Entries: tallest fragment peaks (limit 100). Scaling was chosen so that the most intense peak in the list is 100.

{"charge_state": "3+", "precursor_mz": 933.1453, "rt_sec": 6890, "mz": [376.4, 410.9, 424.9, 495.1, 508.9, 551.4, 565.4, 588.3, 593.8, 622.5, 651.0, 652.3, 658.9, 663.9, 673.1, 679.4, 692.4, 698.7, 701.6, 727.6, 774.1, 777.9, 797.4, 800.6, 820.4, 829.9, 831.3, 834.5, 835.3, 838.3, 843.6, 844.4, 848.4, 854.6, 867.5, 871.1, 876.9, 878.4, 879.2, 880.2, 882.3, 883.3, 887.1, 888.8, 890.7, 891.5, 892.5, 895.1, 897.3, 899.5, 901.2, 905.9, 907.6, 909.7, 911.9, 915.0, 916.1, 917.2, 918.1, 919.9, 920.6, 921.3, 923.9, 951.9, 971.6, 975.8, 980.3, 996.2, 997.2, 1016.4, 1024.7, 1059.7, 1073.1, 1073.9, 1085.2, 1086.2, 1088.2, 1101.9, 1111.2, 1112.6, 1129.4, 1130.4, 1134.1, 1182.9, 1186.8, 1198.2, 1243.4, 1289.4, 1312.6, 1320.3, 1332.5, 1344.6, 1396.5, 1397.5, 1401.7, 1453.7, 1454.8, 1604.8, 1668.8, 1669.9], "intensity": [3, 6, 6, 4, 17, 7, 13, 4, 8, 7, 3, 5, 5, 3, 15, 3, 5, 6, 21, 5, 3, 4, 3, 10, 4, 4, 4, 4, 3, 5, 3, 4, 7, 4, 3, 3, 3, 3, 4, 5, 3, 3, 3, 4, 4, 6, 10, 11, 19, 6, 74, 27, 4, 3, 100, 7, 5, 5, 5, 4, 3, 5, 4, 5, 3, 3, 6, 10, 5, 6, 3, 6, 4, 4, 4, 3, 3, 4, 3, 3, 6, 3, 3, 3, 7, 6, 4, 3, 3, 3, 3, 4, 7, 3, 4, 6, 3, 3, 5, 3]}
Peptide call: (tmt)-K(tmt)NFPAIGGTGPTSDTGWGC(cam)M(ox)LR 0.99
Theoretical neutral mass: 2796.4093 Da; Error: +1.7 ppm; Explained intensity: 36%; Bonds covered: 13 of 21; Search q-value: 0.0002; Taxon: Homo sapiens; Residues whose order the peaks leave open: K1-F3, P4-A5, P11-T12, G18-R22
Annotated peaks: {"b14²⁺": 901.2, "b10²⁺": 701.6, "b5²⁺": 508.9, "b9²⁺": 673.1, "b6²⁺": 565.4, "y7": 895.1, "b12²⁺": 800.6, "y8": 996.2, "b14-H2O²⁺": 892.5, "b7²⁺": 593.8, "y12": 1396.5, "b3": 848.4, "y12²⁺": 698.7, "b5": 1016.4, "y5": 652.3, "y8 M+1": 997.2, "y6": 838.3, "b9": 1344.6, "y14²⁺": 777.9, "b10": 1401.7, "y9": 1111.2, "y12 M+1": 1397.5}

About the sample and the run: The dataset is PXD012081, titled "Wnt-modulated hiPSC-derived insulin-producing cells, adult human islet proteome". In terms of species, the sample is from Homo sapiens. Sample details: run type: fraction series; material: hiPSC-derived pancreatic endocrine cells and adult pancreatic islets (mixed in TMT pool); extract: basic pH reversed-phase peptide fraction. The protein sample was treated with trypsin for digestion. MS/MS on Orbitrap Fusion, fragmentation by CID. MS2 resolution: low (0.5 m/z tolerance).